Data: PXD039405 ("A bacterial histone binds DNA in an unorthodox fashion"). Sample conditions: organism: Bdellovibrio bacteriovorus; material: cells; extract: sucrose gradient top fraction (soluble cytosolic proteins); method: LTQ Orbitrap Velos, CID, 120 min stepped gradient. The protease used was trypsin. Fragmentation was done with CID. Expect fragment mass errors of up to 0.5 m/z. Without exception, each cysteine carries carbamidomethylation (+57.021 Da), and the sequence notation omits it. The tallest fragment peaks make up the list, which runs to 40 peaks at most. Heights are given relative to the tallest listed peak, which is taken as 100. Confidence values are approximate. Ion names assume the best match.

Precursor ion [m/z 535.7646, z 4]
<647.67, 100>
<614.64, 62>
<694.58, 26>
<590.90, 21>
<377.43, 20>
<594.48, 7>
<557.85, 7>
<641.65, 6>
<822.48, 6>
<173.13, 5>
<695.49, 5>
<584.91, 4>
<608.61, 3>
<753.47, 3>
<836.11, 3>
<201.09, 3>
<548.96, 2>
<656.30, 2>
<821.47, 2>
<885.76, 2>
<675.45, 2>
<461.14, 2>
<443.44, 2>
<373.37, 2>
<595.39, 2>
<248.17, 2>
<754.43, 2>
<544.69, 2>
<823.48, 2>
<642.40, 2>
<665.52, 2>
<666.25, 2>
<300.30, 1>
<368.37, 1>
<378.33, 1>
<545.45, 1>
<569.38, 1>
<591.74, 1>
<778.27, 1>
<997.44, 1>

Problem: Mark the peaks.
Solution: 656.30 [y6]; 753.47 [y7]; 377.43 [y7 2+]; 548.96 [y10 2+]; 836.11 [y15 2+]; 557.85 [y15 3+]; 590.90 [y16 3+]; 614.64 [y17 3+]; 647.67 [y18 3+]; 201.09 [b2]; 694.58 [b13 2+]; 173.13 [a2]; 754.43 [y7 13C]

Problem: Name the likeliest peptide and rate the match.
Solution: SLVAVDHNAHVEDPSHEGVK (prob. 99%)

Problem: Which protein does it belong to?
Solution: Uncharacterized protein (B9G79_07445, A0A1Z3N7K0, Bdellovibrio bacteriovorus), residues 183 to 202.

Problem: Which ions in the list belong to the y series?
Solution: y6, y7, y10, y15, y16, y17 and y18.

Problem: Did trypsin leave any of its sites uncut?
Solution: Missed sites: 0.

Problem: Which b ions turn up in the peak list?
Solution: b2 and b13.